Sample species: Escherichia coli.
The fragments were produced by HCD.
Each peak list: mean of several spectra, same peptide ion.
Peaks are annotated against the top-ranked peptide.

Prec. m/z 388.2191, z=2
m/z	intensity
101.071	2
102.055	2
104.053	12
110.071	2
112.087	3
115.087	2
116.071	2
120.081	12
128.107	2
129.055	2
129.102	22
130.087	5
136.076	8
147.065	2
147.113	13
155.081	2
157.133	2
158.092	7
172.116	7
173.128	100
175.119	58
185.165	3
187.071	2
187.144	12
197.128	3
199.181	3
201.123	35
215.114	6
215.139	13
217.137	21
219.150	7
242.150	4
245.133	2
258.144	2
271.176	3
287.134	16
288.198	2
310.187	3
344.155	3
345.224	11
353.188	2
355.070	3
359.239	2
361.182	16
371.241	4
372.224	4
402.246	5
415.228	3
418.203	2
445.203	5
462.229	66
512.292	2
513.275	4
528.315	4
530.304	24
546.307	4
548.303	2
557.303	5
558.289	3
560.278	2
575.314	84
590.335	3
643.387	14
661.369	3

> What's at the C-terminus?
Arginine, R.

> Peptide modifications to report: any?
Nope.

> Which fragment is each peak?
y1 at 175.119; y3 at 361.182; y4 at 462.229; y5 at 575.314; b2 at 201.123; y1-17 at 158.092; y2-17 at 287.134; y3-17 at 344.155; y4-17 at 445.203; y5-18 at 557.303; y5-17 at 558.289; a2 at 173.128; GE internal at 187.071; IT-28 internal at 187.144; IT-18 internal at 197.128; IT internal at 215.139; Imm-E at 102.055; Imm-R-17 at 112.087

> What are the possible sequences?
SLITGER, very strong

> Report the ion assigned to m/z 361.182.
The ion y3 accounts for m/z 361.182: the last 3 residues (GER), charge 1+.

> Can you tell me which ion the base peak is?
mz=173.128; ion=a2; description=the first 2 residues (SL), charge 1+, minus CO